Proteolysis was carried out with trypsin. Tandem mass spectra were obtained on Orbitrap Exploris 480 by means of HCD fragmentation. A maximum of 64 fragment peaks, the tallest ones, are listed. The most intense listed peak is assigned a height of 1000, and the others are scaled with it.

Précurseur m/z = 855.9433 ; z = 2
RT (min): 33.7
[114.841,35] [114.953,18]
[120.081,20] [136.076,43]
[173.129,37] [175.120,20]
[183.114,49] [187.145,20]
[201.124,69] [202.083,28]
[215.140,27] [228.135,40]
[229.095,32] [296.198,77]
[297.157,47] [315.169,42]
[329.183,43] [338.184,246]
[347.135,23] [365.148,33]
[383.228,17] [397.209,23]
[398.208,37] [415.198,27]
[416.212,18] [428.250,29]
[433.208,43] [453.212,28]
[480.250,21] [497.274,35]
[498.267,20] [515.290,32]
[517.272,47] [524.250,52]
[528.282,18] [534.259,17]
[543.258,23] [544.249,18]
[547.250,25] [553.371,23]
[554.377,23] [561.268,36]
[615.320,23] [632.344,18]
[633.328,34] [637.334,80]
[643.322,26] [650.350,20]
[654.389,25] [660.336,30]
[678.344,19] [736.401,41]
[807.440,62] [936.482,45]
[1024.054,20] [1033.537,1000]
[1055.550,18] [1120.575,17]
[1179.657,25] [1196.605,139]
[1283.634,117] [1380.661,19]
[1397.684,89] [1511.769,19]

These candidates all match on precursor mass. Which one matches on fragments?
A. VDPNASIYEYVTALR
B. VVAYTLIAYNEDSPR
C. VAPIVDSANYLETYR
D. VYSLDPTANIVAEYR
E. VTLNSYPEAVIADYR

E fits best.

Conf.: 0.99
What each peak is: immonium Y (136.076) | a2 (173.129) | y1 (175.120) | b2-H2O (183.114) | int(TL-CO) (187.145) | b2 (201.124) | int(NS) (202.083) | int(TL) (215.140) | int(LN) (228.135) | b3-H2O (296.198) | int(LNS-H2O) (297.157) | int(LNS) (315.169) | int(TLN) (329.183) | y2 (338.184) | int(NSY-H2O) (347.135) | int(NSY) (365.148) | int(PEAV) (397.209) | b4 (428.250) | y3 (453.212) | b5-H2O (497.274) | b5 (515.290) | y9++ (517.272) | y4 (524.250) | y5 (637.334) | a6 (650.350) | b6-H2O (660.336) | b6 (678.344) | y6 (736.401) | y7 (807.440) | y8 (936.482) | y9 (1033.537) | y10 (1196.605) | y11 (1283.634) | y12-NH3 (1380.661) | y12 (1397.684)